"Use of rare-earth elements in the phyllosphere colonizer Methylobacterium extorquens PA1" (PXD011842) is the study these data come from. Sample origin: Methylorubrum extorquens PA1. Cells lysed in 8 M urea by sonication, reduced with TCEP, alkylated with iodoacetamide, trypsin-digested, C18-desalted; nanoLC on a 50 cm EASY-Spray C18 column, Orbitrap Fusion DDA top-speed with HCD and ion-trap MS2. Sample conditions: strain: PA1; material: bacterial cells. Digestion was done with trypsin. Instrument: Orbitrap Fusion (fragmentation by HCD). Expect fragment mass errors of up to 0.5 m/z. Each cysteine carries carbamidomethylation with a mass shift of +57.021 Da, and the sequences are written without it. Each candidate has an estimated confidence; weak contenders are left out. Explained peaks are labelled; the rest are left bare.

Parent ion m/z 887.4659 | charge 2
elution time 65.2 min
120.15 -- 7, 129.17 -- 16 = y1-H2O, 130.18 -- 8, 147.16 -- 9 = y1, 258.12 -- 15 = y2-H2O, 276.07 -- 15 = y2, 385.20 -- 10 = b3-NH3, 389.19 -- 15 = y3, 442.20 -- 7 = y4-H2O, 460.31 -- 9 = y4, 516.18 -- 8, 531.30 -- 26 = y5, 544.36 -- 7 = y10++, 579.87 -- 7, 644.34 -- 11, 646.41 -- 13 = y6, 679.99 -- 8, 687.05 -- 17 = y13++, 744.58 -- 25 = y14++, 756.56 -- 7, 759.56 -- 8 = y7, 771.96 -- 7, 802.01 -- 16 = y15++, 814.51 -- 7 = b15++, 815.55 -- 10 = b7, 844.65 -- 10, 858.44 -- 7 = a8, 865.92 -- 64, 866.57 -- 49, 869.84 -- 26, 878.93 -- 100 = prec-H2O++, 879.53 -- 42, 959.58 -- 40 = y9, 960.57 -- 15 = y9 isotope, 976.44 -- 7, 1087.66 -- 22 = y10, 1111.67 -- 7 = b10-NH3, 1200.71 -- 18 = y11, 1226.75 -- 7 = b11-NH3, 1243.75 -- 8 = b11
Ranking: {"[Carbamyl]-KDDTALKAEIDAALEK": "75%", "K[Carbamyl]DDTALKAEIDAALEK": "10%"}
The doubt is over which residue is modified.
Neutral mass: 1772.917 Da